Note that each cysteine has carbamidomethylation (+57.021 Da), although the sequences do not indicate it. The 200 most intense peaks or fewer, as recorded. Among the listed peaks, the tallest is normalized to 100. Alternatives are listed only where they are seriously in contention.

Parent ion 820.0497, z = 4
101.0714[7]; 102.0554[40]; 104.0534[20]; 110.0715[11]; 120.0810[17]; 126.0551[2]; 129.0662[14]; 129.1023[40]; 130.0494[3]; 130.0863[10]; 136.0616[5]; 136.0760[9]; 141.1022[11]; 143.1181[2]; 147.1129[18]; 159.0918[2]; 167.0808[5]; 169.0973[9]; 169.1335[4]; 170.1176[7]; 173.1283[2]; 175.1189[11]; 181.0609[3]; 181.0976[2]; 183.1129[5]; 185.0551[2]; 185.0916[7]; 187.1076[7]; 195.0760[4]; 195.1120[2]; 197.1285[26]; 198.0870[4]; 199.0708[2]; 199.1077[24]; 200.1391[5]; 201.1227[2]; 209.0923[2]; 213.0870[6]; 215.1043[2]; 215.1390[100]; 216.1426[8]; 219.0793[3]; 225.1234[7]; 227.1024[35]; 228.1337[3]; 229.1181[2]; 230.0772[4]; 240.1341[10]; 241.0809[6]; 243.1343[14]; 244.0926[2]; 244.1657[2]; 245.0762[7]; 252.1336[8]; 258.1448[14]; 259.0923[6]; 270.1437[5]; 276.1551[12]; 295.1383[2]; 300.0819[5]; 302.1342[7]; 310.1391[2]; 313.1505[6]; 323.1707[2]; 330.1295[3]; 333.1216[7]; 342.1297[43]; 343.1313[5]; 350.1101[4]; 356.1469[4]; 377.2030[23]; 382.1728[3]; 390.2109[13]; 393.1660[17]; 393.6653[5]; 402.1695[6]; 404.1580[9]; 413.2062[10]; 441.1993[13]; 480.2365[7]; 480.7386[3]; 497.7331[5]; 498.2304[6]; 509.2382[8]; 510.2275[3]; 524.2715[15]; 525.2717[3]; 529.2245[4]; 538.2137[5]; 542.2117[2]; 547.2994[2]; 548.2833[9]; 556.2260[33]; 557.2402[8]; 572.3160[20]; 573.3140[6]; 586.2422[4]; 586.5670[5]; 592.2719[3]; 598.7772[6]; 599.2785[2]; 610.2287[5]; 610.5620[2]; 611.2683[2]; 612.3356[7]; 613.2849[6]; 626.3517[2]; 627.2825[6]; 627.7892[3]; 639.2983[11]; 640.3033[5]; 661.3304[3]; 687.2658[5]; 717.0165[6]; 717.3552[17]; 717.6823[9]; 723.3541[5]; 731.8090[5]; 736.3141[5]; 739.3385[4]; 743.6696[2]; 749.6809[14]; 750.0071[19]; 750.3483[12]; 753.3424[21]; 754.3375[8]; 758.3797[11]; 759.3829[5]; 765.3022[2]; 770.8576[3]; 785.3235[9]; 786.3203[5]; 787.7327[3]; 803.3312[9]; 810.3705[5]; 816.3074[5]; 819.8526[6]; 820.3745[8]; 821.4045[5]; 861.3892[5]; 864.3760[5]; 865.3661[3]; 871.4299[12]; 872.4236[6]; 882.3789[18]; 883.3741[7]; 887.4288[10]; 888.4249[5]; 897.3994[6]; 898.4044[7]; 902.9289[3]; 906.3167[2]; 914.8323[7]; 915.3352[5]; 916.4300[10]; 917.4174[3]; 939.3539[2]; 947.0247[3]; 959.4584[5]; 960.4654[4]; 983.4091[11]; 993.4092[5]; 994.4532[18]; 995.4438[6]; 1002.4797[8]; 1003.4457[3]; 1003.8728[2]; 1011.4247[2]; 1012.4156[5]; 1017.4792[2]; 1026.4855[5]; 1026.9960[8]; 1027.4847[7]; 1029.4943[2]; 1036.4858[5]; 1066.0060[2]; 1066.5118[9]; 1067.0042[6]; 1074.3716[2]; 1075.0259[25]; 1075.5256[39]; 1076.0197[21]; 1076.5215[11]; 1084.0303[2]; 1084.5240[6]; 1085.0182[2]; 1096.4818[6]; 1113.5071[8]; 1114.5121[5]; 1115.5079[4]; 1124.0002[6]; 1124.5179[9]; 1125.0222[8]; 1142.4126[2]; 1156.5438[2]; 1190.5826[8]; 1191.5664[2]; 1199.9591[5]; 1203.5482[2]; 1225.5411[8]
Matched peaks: y1 = 147.1129, y2 = 276.1551, y3 = 377.2030, y4 = 524.2715, y5 = 639.2983, y6 = 753.3424, y7 = 882.3789, y8 = 1011.4247, b2 = 243.1343, y1-H2O = 129.1023, y1-NH3 = 130.0863, y2-H2O = 258.1448, y6-NH3 = 736.3141, y7-H2O = 864.3760, y8-H2O = 993.4092, b2-H2O = 225.1234, a1 = 102.0554, a2 = 215.1390, internal-DVD = 330.1295, internal-PED = 342.1297, internal-PEDV = 441.1993, internal-PEDVD = 556.2260, internal-PEDVDM = 687.2658, immonium M = 104.0534, immonium F = 120.0810, a2 iso1 = 216.1426, internal-PED iso1 = 343.1313, y4 iso1 = 525.2717, y5 iso1 = 640.3033
Ranked matches:
- EIPEDVDMEEEKES(ph)EDS(ph)DEENDFTEK (90%)
PTMs: phosphorylation on S14 and phosphorylation on S17; Formula: C126H191N29O67P2S; Precursor error: +2.2 ppm; Intensity explained: 31%; Protein: WD repeat-containing protein 75 (WDR75, Q8IWA0); Residues the ladder does not order: E1-I2, P3-D18

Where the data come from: Sample species: Homo sapiens. Recorded for this sample: health: multiple myeloma; strain: AMO-1; extract: phosphopeptide enrichment (Fe3+-IMAC). Digest: trypsin. Instrument = Q Exactive Plus; fragmentation = HCD.